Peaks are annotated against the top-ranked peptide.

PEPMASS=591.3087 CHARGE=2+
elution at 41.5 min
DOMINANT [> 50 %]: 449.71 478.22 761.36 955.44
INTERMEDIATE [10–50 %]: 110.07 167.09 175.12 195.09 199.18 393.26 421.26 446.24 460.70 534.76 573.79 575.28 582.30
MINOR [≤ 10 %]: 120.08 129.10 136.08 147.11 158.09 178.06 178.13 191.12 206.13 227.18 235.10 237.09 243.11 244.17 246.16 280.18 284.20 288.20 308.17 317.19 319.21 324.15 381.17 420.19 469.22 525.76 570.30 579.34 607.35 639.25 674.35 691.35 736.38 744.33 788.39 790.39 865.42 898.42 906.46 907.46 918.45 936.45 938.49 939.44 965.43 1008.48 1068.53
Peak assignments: 175.12 (y1), 246.16 (y2), 317.19 (y3), 446.24 (y4), 575.28 (y5), 761.36 (y6), 898.42 (y7), 449.71 (y7^2), 955.44 (y8), 478.22 (y8^2), 1068.53 (y9), 534.76 (y9^2), 227.18 (b2), 284.20 (b3), 421.26 (b4), 736.38 (b6), 865.42 (b7), 936.45 (b8), 158.09 (y1-NH3), 744.33 (y6-NH3), 469.22 (y8-H2O^2), 525.76 (y9-H2O^2), 918.45 (b8-H2O), 199.18 (a2), 393.26 (a4), 582.30 (p-H2O^2), 167.09 (int GH-CO), 195.09 (int GH), 308.17 (int LGH), 324.15 (int HW), 381.17 (int GHW), 110.07 (imm(H))
ID: LLGHWEEAAR
Probability: 99%
Mods: none; Molecular formula: C53H80N16O15; Calculated monoisotopic mass: 1180.5989 Da; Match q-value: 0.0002; Organism: Rattus norvegicus

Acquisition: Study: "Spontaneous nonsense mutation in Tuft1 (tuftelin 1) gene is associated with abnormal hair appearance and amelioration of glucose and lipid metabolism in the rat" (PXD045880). The specimen is from Rattus norvegicus. Sample details: strain: BXH6 recombinant inbred; material: liver; genotype: Tuft1 nonsense mutant. Enzyme used for proteolysis: trypsin. Acquired on Orbitrap Exploris 480 with HCD.